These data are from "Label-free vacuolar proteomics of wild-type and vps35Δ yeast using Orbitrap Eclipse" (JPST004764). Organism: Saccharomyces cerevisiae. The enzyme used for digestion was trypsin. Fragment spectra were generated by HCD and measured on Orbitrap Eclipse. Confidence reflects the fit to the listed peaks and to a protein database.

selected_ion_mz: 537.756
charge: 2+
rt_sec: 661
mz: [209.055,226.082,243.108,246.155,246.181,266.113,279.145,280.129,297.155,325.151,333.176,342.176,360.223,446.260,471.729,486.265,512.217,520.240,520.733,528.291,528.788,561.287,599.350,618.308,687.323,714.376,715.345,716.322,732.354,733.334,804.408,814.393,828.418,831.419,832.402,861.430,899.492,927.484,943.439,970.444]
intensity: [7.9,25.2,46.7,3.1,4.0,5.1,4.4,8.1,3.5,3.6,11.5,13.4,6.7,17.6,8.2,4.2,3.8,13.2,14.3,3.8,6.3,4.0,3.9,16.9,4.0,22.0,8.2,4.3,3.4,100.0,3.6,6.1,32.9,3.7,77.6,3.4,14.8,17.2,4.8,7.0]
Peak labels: 333.176 y3 +GEK; 446.260 y4 +L; 561.287 y5 +D; 618.308 y6 +G; 733.334 y7 +N[+0.9840]; 832.402 y8 +V; 243.108 b2 +NQ; 342.176 b3 +V; 814.393 y8-H2O; 943.439 y9-NH3; 471.729 y9-H2O^2; 226.082 b2-NH3; 325.151 b3-NH3
Best candidate: NQVN[+0.9840]GDLGEK, probability 0.99
Modified residues: deamidation on N4
Calculated monoisotopic mass: 1073.4989 Da
Bonds covered: 6 of 9
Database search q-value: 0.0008
Organism: Saccharomyces cerevisiae
Measured neutral mass: 1073.497 Da
Stretches of unproven order: N1-Q2, G8-K10